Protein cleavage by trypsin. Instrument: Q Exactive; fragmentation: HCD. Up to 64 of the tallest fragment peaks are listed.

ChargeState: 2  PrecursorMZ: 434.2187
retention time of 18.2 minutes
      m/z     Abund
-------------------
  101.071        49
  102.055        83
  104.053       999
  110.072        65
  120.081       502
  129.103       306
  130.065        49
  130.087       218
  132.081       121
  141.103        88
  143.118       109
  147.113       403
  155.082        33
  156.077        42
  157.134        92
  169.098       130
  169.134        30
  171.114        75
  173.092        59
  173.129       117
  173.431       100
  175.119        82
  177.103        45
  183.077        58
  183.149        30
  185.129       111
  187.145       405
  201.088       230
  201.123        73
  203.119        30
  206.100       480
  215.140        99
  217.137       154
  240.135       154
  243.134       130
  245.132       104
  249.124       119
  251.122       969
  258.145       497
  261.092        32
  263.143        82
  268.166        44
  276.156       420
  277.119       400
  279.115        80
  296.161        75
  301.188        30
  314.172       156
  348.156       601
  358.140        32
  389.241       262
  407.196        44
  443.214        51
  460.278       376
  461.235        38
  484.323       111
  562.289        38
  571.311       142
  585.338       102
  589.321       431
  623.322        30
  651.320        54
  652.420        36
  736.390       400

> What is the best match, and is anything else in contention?
MFEALEK, 99%

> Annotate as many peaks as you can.
- immonium E, 102.055
- immonium M, 104.053
- immonium F, 120.081
- y1-H2O, 129.103
- y1-NH3, 130.087
- y1, 147.113
- int. AL-CO, 157.134
- int. EA-CO, 173.092
- int. EA-H2O, 183.077
- int. AL, 185.129
- int. EA, 201.088
- int. LE-CO, 215.140
- int. LE, 243.134
- int. FE-CO, 249.124
- a2, 251.122
- y2-H2O, 258.145
- y2, 276.156
- int. FE, 277.119
- b2, 279.115
- int. EAL-H2O, 296.161
- int. EAL, 314.172
- int. FEA, 348.156
- y3, 389.241
- int. EALE, 443.214
- y4, 460.278
- y5-H2O, 571.311
- y5, 589.321
- y6, 736.390

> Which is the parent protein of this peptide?
Probable ATP synthase 24 kDa subunit, mitochondrial (At2g21870, Q9SJ12), residues 143 to 149; the same sequence is also encoded elsewhere (other genes: 3).